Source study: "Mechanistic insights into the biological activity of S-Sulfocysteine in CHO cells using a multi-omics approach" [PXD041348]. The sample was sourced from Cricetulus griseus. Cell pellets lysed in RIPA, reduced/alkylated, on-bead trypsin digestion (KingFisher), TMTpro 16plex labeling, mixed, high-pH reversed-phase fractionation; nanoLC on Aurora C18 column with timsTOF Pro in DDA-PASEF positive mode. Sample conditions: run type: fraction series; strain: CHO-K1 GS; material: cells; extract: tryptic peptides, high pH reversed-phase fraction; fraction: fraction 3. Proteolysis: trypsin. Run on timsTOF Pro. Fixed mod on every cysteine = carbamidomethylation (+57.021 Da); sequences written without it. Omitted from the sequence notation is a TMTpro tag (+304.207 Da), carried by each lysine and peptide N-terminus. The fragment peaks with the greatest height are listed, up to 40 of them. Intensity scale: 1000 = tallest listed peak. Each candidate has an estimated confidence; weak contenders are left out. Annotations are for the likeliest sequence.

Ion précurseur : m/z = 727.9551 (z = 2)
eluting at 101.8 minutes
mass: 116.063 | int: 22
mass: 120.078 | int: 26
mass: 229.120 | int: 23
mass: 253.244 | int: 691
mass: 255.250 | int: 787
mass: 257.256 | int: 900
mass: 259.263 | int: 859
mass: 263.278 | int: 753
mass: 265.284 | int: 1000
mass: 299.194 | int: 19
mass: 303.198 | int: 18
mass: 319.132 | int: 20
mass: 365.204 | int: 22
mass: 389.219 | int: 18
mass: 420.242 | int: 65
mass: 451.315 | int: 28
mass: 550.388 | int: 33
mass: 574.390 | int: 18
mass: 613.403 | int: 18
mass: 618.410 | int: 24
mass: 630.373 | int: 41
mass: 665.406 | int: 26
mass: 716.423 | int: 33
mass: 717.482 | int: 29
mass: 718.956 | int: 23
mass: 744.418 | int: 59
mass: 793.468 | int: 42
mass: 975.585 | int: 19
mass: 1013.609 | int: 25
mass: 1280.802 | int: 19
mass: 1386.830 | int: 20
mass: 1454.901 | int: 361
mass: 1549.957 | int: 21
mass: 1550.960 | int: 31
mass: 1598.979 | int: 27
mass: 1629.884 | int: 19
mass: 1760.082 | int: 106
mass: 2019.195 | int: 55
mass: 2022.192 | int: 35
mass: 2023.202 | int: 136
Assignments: 451.32 y1+, 618.41 b3+, 717.48 b4+, 718.96 p-H2O++, 1454.90 p+
Candidate peptides:
- LLSVGETK: good, 90%
Mods: only the fixed ones; Molecular formula: C53[13C]14H117N11[15N]4O19; Calculated mass: 1453.9001 Da; Intensity explained: 7%; Bonds covered: 3 of 7; Observed mass: 1453.896 Da; Stretches of unproven order: L1-S3, G5-T7